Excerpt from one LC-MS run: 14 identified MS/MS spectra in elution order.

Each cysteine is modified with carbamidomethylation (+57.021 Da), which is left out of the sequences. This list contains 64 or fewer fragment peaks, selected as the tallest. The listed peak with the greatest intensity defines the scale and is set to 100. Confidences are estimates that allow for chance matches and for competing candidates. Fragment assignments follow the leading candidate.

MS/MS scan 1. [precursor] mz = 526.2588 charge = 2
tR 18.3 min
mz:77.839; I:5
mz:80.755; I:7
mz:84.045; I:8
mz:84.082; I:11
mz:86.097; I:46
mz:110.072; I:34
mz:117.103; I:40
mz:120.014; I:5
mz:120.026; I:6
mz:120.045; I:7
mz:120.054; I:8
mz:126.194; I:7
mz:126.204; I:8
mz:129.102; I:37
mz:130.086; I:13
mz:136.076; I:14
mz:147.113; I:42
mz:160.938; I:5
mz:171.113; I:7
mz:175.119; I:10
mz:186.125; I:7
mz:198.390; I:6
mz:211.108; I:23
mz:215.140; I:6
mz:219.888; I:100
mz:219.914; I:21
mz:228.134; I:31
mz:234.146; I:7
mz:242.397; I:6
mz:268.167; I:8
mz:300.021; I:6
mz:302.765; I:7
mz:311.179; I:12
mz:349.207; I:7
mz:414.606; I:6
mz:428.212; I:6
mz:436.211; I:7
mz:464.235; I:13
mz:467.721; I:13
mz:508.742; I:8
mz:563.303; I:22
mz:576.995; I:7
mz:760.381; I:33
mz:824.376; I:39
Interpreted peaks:
y1 +K: 147.113
y3 +TT: 349.207
y4 +D: 464.235
y5 +V: 563.303
y7 +NM(+15.99): 824.376
b2 +VQ: 228.134
y1-H2O: 129.102
y1-NH3: 130.086
y7-CH4SO: 760.381
y8-H2O²⁺: 467.721
b2-NH3: 211.108
Q-NH3 immonium: 84.045
K-NH3 immonium: 84.082
Plausible peptides:
1. VQNM(+15.99)VDTTK | 0.99
Modified residues: oxidation on M4; Neutral mass: 1050.503 Da

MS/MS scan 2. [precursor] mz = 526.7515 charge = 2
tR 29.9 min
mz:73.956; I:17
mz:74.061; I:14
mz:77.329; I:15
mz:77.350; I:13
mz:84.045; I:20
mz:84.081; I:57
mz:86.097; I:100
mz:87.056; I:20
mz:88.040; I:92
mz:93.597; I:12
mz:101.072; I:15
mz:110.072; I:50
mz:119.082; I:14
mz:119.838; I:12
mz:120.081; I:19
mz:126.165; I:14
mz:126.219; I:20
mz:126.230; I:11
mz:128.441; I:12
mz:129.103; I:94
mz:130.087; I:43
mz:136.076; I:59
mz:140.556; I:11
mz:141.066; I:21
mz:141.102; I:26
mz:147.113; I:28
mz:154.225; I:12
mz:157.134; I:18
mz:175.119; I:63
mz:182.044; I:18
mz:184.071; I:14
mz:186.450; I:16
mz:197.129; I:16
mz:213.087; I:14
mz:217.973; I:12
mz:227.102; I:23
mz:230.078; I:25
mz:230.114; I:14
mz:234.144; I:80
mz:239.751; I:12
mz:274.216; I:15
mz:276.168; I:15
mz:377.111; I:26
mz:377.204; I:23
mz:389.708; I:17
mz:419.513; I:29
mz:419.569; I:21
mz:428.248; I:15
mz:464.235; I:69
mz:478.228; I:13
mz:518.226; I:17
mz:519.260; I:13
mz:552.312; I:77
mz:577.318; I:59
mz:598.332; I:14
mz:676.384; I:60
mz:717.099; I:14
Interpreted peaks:
y1 +K: 147.113
y2 +S: 234.144
y4 +TE: 464.235
y5 +L: 577.318
y6 +V: 676.384
b2 +ND: 230.078
b3 +M(+15.99): 377.111
y1-H2O: 129.103
y1-NH3: 130.087
a1: 87.056
T immonium: 74.061
E-H2O immonium: 84.045
K-NH3 immonium: 84.081
L/I immonium: 86.097
D immonium: 88.040
Plausible peptides:
1. NDM(+15.99)VLTESK | 0.99
Modified residues: oxidation on M3; Neutral mass: 1051.488 Da

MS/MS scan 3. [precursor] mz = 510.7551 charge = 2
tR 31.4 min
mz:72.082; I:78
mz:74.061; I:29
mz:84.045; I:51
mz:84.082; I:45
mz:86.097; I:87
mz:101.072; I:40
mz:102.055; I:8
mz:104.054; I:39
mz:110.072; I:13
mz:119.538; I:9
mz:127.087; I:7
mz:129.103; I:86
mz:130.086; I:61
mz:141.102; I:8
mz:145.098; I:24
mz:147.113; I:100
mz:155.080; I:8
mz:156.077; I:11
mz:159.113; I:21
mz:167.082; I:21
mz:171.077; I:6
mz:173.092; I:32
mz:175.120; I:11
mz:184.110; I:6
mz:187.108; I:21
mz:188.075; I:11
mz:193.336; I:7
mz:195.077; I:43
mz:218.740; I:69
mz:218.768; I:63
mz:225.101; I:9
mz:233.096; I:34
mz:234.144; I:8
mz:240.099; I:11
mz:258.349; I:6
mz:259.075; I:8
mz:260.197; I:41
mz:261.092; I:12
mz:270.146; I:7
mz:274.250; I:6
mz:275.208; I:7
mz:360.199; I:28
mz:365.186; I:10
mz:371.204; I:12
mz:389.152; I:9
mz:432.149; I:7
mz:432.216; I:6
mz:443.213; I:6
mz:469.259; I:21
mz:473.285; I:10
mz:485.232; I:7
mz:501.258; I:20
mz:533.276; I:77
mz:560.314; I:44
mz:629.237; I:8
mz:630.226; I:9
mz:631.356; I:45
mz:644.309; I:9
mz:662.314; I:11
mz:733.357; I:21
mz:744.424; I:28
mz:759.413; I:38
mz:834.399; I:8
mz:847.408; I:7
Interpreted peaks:
y1 +K: 147.113
y2 +S: 234.144
y3 +M: 365.186
y5 +PA: 533.276
y6 +E: 662.314
y7 +A: 733.357
y8 +T: 834.399
b2 +VS: 187.108
y1-H2O: 129.103
y1-NH3: 130.086
y6-H2O: 644.309
b3-H2O: 270.146
a2: 159.113
V immonium: 72.082
T immonium: 74.061
E-H2O immonium: 84.045
K-NH3 immonium: 84.082
E immonium: 102.055
M immonium: 104.054
Plausible peptides:
1. VSTAEPAMSK | 0.99
Modified residues: none; Neutral mass: 1019.496 Da

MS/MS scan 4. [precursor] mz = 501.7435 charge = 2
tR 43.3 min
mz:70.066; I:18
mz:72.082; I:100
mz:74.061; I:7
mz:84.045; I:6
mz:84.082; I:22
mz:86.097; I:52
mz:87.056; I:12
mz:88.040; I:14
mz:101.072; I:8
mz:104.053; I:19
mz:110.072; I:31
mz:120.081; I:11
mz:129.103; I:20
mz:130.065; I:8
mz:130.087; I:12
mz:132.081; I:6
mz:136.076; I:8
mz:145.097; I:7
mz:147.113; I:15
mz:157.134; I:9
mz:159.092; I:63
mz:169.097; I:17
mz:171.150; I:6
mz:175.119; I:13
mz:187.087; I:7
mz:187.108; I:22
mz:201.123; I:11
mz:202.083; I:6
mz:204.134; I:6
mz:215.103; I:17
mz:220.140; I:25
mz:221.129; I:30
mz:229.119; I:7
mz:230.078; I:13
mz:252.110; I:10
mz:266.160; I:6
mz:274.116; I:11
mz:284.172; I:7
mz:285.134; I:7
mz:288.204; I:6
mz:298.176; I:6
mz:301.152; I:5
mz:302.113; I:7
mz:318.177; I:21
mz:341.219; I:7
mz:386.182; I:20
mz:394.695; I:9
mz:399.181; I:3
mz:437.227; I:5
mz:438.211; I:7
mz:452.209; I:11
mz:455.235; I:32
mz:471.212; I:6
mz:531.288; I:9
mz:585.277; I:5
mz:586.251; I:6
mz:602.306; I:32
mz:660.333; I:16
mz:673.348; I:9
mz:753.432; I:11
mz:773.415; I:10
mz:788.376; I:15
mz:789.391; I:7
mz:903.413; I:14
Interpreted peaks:
y1 +K: 147.113
y2 +G: 204.134
y3 +N: 318.177
y4 +H: 455.235
y5 +F: 602.306
y6 +W: 788.376
y6²⁺: 394.695
y7 +D: 903.413
y7²⁺: 452.209
b2 +VD: 215.103
y1-H2O: 129.103
y1-NH3: 130.087
y3-NH3: 301.152
y4-H2O: 437.227
y4-NH3: 438.211
y5-NH3: 585.277
y6-NH3²⁺: 386.182
a2: 187.108
int HN: 252.110
int FH: 285.134
int DW: 302.113
int FHN: 399.181
int WFH: 471.212
V immonium: 72.082
K-NH3 immonium: 84.082
N immonium: 87.056
D immonium: 88.040
H immonium: 110.072
F immonium: 120.081
W immonium: 159.092
Plausible peptides:
1. VDWFHNGK | 0.99
Modified residues: none; Neutral mass: 1001.472 Da

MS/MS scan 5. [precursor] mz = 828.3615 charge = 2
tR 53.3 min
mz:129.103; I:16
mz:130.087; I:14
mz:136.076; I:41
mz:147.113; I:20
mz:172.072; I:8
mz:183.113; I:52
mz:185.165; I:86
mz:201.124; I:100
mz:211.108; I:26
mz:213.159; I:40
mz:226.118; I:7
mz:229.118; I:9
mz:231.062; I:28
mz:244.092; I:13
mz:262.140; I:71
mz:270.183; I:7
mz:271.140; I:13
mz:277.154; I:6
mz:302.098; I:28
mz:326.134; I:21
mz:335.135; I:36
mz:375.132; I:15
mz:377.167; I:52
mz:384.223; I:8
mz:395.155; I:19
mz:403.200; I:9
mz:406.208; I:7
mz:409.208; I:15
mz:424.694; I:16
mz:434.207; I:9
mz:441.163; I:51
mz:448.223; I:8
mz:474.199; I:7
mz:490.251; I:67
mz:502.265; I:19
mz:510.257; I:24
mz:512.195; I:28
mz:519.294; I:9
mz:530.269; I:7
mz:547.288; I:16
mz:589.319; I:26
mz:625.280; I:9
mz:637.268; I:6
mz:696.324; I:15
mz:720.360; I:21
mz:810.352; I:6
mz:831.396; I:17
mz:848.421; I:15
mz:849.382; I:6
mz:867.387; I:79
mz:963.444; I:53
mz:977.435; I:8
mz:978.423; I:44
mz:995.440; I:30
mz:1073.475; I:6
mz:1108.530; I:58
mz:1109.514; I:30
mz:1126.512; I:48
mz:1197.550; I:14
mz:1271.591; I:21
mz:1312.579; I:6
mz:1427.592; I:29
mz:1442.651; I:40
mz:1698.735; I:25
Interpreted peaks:
y1 +K: 147.113
y2 +D: 262.140
y3 +D: 377.167
y4 +I: 490.251
y5 +V: 589.319
y6 +M: 720.360
y7 +Q: 848.421
y8 +D: 963.444
y9 +Y: 1126.512
y10 +A: 1197.550
y11 +D: 1312.579
y12 +D: 1427.592
b2 +EV: 229.118
y1-H2O: 129.103
y1-NH3: 130.087
y7-NH3: 831.396
b2-H2O: 211.108
b3-H2O: 326.134
b4-H2O: 441.163
b5-H2O: 512.195
a2: 201.124
int DD: 231.062
int DQ: 244.092
int DDA: 302.098
int DQM: 375.132
int DQMV: 474.199
Y immonium: 136.076
Plausible peptides:
1. EVDDAYDQMVIDDK | 0.99
Modified residues: none; Neutral mass: 1654.708 Da
Likely co-fragmented peptide: IVGNYLQGNADTFDK/2 at m/z 827.91, with b2 213.159, b3 270.183, b4 384.223, y3 409.208, y4 510.257, b5 547.288, y5 625.280, y6 696.324, y8 867.387, y9 995.440, y10 1108.530, y11 1271.591, y13 1442.651

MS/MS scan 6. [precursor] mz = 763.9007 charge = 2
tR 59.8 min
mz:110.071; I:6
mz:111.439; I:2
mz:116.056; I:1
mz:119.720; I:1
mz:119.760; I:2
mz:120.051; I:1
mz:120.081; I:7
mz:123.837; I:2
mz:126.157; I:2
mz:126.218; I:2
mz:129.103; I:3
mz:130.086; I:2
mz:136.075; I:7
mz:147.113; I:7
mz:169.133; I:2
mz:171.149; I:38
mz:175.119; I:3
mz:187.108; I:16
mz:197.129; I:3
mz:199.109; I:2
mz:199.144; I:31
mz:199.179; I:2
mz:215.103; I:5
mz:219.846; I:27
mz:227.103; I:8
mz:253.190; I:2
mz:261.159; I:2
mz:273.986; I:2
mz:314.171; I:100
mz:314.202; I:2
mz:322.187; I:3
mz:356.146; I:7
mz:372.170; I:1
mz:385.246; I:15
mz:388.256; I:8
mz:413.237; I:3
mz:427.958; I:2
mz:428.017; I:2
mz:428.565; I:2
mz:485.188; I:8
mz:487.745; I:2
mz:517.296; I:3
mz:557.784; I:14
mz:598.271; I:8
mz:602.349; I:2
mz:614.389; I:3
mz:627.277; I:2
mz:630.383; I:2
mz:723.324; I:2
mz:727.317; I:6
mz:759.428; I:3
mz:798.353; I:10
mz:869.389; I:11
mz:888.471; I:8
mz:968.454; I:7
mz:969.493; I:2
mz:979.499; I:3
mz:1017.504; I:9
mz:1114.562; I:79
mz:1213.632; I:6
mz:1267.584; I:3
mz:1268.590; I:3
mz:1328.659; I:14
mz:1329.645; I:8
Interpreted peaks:
y1 +K: 147.113
y4 +AAV: 388.256
y5 +E: 517.296
y6 +I: 630.383
y7 +E: 759.428
y8 +E: 888.471
y9 +E: 1017.504
y10 +P: 1114.562
y10²⁺: 557.784
y11 +V: 1213.632
y12 +D: 1328.659
b2 +VV: 199.144
b3 +D: 314.171
b4 +V: 413.237
y1-H2O: 129.103
y1-NH3: 130.086
a2: 171.149
a4: 385.246
int VP-CO: 169.133
int VD-CO: 187.108
int VP: 197.129
int PE-CO: 199.109
int VD: 215.103
int PE: 227.103
int PEE: 356.146
int PEEE: 485.188
int PEEEI: 598.271
int PEEEIE: 727.317
Plausible peptides:
1. VVDVPEEEIEAAVK | 0.99
Modified residues: none; Neutral mass: 1525.787 Da

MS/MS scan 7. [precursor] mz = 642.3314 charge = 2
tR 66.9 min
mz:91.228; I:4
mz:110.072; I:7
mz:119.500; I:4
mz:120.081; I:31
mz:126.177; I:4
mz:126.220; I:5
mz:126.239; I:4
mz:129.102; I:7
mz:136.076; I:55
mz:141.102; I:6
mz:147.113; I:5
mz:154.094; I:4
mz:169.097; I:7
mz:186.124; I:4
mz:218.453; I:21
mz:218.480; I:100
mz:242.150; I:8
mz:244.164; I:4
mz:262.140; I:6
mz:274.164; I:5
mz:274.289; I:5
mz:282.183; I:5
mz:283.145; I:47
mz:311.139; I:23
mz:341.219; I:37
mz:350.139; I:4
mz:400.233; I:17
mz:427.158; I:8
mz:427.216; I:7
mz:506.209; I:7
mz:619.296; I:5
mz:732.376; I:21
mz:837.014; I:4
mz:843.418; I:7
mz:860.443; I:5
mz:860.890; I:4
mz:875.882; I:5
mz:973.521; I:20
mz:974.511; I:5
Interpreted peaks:
y1 +K: 147.113
y2 +D: 262.140
y4 +DE: 506.209
y5 +L: 619.296
y6 +L: 732.376
y7 +Q: 860.443
y8 +L: 973.521
b2 +YF: 311.139
y1-H2O: 129.102
y7-NH3: 843.418
a2: 283.145
int LQ: 242.150
F immonium: 120.081
Y immonium: 136.076
Plausible peptides:
1. YFLQLLDEDK | 0.99
Modified residues: none; Neutral mass: 1282.648 Da

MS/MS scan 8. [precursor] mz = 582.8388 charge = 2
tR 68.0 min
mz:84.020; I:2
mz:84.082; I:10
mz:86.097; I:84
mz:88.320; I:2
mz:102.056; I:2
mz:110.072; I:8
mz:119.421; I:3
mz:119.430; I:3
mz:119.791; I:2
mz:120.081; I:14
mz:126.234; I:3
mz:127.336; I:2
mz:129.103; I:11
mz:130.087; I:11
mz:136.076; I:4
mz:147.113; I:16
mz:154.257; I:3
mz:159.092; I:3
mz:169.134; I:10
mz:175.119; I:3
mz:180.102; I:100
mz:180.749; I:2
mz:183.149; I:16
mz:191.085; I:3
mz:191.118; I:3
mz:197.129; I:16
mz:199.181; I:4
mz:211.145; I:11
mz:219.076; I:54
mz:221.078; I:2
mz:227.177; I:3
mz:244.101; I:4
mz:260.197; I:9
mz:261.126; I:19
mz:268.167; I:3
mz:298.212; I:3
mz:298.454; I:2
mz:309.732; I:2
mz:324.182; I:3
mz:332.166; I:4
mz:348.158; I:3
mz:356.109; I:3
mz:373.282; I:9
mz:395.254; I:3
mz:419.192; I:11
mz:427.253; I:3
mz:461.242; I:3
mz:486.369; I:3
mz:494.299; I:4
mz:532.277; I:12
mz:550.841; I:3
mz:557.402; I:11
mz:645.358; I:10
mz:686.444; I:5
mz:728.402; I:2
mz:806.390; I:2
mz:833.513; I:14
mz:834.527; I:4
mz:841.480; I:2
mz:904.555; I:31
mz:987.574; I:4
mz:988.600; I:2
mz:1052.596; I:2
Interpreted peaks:
y1 +K: 147.113
y2 +L: 260.197
y3 +L: 373.282
y4 +L: 486.369
y5 +A: 557.402
y6 +E: 686.444
y7 +F: 833.513
y8 +A: 904.555
b2 +LM(+15.99): 261.126
b3 +A: 332.166
y1-H2O: 129.103
y1-NH3: 130.087
b2-CH4SO: 197.129
b3-CH4SO: 268.167
b7-CH4SO: 728.402
b8-CH4SO: 841.480
p-CH4SO²⁺: 550.841
int ALL: 298.212
int AFE: 348.158
int AFEA: 419.192
int EALL: 427.253
int FEAL: 461.242
K-NH3 immonium: 84.082
L/I immonium: 86.097
E immonium: 102.056
F immonium: 120.081
Plausible peptides:
1. LM(+15.99)AFEALLLK | 0.99
Modified residues: oxidation on M2; Neutral mass: 1163.663 Da

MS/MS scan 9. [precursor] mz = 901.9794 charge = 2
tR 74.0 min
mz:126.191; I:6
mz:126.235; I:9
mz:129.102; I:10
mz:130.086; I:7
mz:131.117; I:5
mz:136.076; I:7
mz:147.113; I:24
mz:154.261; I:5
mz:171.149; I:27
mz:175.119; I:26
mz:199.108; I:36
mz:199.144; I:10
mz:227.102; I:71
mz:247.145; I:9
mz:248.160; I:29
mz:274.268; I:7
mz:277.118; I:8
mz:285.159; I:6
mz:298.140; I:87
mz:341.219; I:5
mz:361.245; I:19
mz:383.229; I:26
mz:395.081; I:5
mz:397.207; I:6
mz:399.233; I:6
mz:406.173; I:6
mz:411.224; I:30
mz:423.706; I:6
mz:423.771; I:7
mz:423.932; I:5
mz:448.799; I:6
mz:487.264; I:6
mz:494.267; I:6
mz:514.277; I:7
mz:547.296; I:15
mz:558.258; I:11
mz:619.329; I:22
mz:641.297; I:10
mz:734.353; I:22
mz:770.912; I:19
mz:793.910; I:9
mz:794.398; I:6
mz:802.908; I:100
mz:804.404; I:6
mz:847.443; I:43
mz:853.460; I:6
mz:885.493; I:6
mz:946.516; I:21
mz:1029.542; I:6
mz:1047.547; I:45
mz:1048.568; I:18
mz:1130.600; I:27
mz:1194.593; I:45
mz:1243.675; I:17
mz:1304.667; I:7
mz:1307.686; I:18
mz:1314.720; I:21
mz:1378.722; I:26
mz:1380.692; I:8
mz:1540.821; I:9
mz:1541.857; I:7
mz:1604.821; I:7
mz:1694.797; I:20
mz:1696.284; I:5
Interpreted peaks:
y1 +K: 147.113
y2 +T: 248.160
y3 +L: 361.245
y5 +EE: 619.329
y6 +D: 734.353
y7 +I: 847.443
y8 +V: 946.516
y9 +T: 1047.547
y10 +M(+15.99): 1194.593
y11 +I: 1307.686
y12 +A: 1378.722
y14 +PE: 1604.821
y14²⁺: 802.908
b2 +VV: 199.144
y1-H2O: 129.102
y1-NH3: 130.086
y9-H2O: 1029.542
y10-CH4SO: 1130.600
y11-CH4SO: 1243.675
y12-CH4SO: 1314.720
y14-CH4SO²⁺: 770.912
y14-H2O²⁺: 793.910
y14-NH3²⁺: 794.398
a2: 171.149
int PE-CO: 199.108
int PE: 227.102
int PEA: 298.140
int VPEA: 397.207
int PEAI: 411.224
int PEAIM(+15.99): 558.258
Plausible peptides:
1. VVPEAIM(+15.99)TVIDEELTK | 0.99
Modified residues: oxidation on M7; Neutral mass: 1801.944 Da

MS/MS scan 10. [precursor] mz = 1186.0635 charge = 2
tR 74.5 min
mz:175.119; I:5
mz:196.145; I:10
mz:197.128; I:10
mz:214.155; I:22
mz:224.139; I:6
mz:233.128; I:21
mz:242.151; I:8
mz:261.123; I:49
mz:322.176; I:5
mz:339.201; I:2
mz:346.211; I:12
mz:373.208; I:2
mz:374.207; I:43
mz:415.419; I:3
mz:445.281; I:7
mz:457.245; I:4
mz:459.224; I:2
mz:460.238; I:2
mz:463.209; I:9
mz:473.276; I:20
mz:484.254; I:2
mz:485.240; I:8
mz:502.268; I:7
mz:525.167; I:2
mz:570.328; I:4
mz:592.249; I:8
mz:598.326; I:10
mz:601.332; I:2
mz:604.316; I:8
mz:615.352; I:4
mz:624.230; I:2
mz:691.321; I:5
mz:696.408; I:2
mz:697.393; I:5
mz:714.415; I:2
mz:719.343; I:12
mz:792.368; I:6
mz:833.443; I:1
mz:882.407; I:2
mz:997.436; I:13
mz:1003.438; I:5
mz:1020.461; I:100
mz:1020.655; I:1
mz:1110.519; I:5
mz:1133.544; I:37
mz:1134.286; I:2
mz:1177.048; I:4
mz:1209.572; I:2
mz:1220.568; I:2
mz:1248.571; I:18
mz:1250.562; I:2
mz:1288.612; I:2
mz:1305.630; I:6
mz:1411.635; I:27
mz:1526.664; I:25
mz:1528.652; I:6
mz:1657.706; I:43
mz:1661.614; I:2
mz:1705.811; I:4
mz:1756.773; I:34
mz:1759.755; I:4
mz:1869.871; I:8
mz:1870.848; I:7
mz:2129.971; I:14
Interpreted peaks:
y1 +R: 175.119
y3 +QC: 463.209
y4 +E: 592.249
y5 +V: 691.321
y6 +T: 792.368
y8 +PM: 1020.461
y9 +I: 1133.544
y10 +D: 1248.571
y11 +Y: 1411.635
y12 +D: 1526.664
y13 +M: 1657.706
y14 +V: 1756.773
y15 +I: 1869.871
y17 +PY: 2129.971
b2 +QI: 242.151
b3 +P: 339.201
b4 +Y: 502.268
b5 +I: 615.352
b6 +V: 714.415
y8-NH3: 1003.438
b2-H2O: 224.139
b3-NH3: 322.176
b4-H2O: 484.254
b4-NH3: 485.240
b5-NH3: 598.326
b6-H2O: 696.408
b6-NH3: 697.393
b10-H2O: 1220.568
a2: 214.155
p-H2O²⁺: 1177.048
int PY-CO: 233.128
int PY: 261.123
int IPY: 374.207
int IVMD: 459.224
int PYIV: 473.276
int MDYD: 525.167
int PYIVM: 604.316
int PYIVMD: 719.343
Plausible peptides:
1. QIPYIVMDYDIPMTVEQCR | 0.99
Modified residues: only the fixed ones; Neutral mass: 2370.112 Da

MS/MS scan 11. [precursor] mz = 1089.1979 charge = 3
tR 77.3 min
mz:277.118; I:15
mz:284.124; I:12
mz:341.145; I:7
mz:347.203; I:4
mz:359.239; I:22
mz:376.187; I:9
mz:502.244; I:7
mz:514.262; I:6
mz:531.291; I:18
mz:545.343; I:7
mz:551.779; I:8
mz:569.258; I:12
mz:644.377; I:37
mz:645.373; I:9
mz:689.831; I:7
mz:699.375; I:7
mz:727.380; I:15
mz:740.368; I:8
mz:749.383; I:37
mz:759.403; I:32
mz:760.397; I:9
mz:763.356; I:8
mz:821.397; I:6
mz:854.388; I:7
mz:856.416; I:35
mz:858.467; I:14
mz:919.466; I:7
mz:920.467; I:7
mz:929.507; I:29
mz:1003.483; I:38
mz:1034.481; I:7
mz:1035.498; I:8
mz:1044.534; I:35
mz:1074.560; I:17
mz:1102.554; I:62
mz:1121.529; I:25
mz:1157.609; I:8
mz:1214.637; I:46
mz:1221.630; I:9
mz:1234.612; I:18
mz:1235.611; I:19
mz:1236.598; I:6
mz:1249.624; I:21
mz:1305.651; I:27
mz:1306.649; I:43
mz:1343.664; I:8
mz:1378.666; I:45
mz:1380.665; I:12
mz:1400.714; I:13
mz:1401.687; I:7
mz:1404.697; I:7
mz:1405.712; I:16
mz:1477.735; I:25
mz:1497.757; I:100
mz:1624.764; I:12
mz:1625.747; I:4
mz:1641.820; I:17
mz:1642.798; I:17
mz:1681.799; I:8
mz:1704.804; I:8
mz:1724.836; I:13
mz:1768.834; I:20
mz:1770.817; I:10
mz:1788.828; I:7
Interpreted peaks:
y3 +ALR: 359.239
y5 +GD: 531.291
y6 +L: 644.377
y7 +D: 759.403
y8 +V: 858.467
y9 +A: 929.507
y10 +D: 1044.534
y11 +I: 1157.609
y12 +G: 1214.637
y13 +E: 1343.664
y14 +G: 1400.714
y15 +P: 1497.757
y15²⁺: 749.383
y17 +GS: 1641.820
y17²⁺: 821.397
y18 +M(+15.99): 1788.828
b4: 514.262
b6 +NV: 727.380
b7 +E: 856.416
b8 +F: 1003.483
b8²⁺: 502.244
b9 +V: 1102.554
b9²⁺: 551.779
b10 +F: 1249.624
b11 +E: 1378.666
b11²⁺: 689.831
b12 +V: 1477.735
b13 +M(+15.99): 1624.764
b14 +G: 1681.799
b15 +S: 1768.834
y15-H2O²⁺: 740.368
y18-CH4SO: 1724.836
y18-H2O: 1770.817
a6: 699.375
a9: 1074.560
a10: 1221.630
int EF: 277.118
int PGE: 284.124
int PGEG: 341.145
int VEF: 376.187
int PGEGID: 569.258
Plausible peptides:
1. REVENVEFVFEVM(+15.99)GSPGEGIDAVDLGDALR | 0.99
Modified residues: oxidation on M13; Neutral mass: 3264.572 Da

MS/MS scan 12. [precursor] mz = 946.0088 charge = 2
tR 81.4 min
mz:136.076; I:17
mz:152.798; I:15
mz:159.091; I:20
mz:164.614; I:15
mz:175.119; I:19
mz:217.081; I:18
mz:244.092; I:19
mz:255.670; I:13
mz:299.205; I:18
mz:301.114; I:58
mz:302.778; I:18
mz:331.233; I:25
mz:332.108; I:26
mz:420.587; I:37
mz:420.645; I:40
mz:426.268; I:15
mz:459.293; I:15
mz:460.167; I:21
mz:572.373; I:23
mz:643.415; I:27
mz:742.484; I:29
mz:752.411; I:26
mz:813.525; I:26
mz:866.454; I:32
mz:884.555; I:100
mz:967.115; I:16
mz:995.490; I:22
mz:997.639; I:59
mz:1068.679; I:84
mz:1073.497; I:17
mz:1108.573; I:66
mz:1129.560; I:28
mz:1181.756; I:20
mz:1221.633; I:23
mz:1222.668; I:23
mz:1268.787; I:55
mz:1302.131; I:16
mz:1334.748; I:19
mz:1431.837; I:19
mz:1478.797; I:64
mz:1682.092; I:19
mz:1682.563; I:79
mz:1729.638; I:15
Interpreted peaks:
y3 +LAK: 331.233
y4 +Q: 459.293
y5 +L: 572.373
y6 +A: 643.415
y7 +V: 742.484
y8 +A: 813.525
y9 +A: 884.555
y10 +I: 997.639
y11 +A: 1068.679
y12 +L: 1181.756
y13 +S: 1268.787
y14 +Y: 1431.837
b2 +TD: 217.081
b3 +D: 332.108
b4 +Q: 460.167
int DQ: 244.092
int ALQL: 426.268
Y immonium: 136.076
Plausible peptides:
1. TDDQYSLAIAAVALQLAK | 0.99
Modified residues: none; Neutral mass: 1890.003 Da

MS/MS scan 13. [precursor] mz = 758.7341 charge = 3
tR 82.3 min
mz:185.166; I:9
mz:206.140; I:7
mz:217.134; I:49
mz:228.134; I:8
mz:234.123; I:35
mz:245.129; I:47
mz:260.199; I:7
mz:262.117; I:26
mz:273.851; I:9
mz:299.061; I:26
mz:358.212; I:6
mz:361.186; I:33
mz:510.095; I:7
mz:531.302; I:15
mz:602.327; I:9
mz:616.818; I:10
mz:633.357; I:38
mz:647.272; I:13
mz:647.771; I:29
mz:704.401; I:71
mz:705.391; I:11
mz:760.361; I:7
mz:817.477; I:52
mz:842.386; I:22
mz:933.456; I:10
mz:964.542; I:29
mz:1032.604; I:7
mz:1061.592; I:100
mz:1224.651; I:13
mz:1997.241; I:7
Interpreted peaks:
y2 +IK: 260.199
y6: 633.357
y7 +A: 704.401
y8 +I: 817.477
y9 +F: 964.542
y10 +P: 1061.592
y10²⁺: 531.302
y11 +Y: 1224.651
b2 +NF: 262.117
b3 +V: 361.186
b5 +QI: 602.327
b8-H2O: 933.456
a2: 234.123
int PF-CO: 217.134
int VQ: 228.134
int PF: 245.129
int PFI: 358.212
Plausible peptides:
1. NFVQIDSFVYPFIAGTNTIK | 0.99
Modified residues: none; Neutral mass: 2273.180 Da

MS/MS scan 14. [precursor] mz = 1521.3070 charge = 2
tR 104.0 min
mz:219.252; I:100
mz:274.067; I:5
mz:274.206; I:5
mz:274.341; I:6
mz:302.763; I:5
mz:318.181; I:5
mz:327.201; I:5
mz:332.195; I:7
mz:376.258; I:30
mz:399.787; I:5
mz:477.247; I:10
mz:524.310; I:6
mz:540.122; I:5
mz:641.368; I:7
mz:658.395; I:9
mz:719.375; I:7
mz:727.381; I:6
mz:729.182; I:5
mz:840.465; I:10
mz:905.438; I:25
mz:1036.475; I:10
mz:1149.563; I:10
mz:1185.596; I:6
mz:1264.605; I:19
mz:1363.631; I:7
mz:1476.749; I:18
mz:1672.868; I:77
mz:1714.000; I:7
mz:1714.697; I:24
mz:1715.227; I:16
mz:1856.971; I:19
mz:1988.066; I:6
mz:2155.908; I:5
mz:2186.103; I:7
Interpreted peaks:
y4: 477.247
y6 +EL: 719.375
y8 +GE: 905.438
y9 +M: 1036.475
y10 +I: 1149.563
y11 +D: 1264.605
y13 +IV: 1476.749
y15 +PV: 1672.868
y17 +AL: 1856.971
b3 +LAF: 332.195
b6 +LNV: 658.395
b6-NH3: 641.368
b8-NH3: 840.465
int LNV: 327.201
int PVIVD: 524.310
Plausible peptides:
1. LAFLNVQAAQEALPVIVDIMGEELGWSK | 0.90
Modified residues: none; Neutral mass: 3040.599 Da

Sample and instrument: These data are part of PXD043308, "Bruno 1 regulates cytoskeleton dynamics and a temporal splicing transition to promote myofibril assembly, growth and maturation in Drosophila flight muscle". The analysed material came from Drosophila melanogaster. Sample conditions: material: flight muscle. Enzymatic digestion was performed using trypsin. MS/MS on Q Exactive HF, fragmentation by HCD.